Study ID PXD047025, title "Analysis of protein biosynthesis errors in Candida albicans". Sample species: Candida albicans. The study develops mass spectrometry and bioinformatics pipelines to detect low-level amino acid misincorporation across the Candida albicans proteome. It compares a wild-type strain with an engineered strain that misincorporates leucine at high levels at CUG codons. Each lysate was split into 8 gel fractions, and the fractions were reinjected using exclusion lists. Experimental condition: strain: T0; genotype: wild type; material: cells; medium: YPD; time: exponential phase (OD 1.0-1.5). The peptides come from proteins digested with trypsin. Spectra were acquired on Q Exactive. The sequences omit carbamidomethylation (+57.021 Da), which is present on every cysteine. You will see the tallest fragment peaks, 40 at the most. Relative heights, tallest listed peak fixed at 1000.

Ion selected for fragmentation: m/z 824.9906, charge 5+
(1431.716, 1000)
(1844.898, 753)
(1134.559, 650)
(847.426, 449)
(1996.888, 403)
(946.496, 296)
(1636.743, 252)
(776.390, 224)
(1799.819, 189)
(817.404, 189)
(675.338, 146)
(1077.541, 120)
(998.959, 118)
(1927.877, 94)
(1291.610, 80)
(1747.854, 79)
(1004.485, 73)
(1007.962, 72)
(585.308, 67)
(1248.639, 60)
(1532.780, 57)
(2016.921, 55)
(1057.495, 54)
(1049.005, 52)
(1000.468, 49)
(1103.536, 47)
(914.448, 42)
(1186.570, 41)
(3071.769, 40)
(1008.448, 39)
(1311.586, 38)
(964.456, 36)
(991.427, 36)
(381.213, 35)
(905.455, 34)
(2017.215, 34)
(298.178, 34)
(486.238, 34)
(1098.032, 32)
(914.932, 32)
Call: KCQTWLNENHPDLYQSVYPTAGNLSTANTPDESNKK
Match probability: 90%
PTMs: only the fixed ones
Formula: C177H270N50O62S
Theoretical neutral mass: 4119.9232 Da
Error: -1.6 ppm
Intensity explained: 35%
Backbone bonds with an ion: 11 of 35
Protein match: Translation machinery-associated protein 22 (CAALFM_C400770CA, Q59SK8)
Residues: 30-65
Protein's organism: Candida albicans
Precursor neutral mass: 4119.917 Da
Order not fixed by the main ion series: K1-L6, N7-H10, P11-L13, T20-L24, S25-T26, A27-K36
Peaks accounted for:
(1431.716, 1000) (?)
(1844.898, 753) (y18)
(1134.559, 650) (?)
(847.426, 449) (?)
(1996.888, 403) (?)
(946.496, 296) (?)
(1636.743, 252) (b13)
(776.390, 224) (?)
(1799.819, 189) (b14)
(817.404, 189) (b6)
(675.338, 146) (?)
(1077.541, 120) (?)
(998.959, 118) (b16-H2O++)
(1927.877, 94) (b15)
(1291.610, 80) (y12)
(1747.854, 79) (y17)
(1004.485, 73) (y19++)
(1007.962, 72) (b16++)
(585.308, 67) (?)
(1248.639, 60) (?)
(1532.780, 57) (?)
(2016.921, 55) (?)
(1057.495, 54) (b17++)
(1049.005, 52) (?)
(1000.468, 49) (?)
(1103.536, 47) (y10)
(914.448, 42) (y18-NH3++)
(1186.570, 41) (y11-H2O)
(3071.769, 40) (?)
(1008.448, 39) (?)
(1311.586, 38) (b10)
(964.456, 36) (b15++)
(991.427, 36) (?)
(381.213, 35) (?)
(905.455, 34) (?)
(2017.215, 34) (?)
(298.178, 34) (?)
(486.238, 34) (?)
(1098.032, 32) (?)
(914.932, 32) (?)
Probably mixed in: ITPSIGMVATGSVADAR (2+), giving y7 at 675.338 | y8 at 776.390 | y9 at 847.426 | y10 at 946.496 | y11 at 1077.541 | y12 at 1134.559 | y16 at 1532.780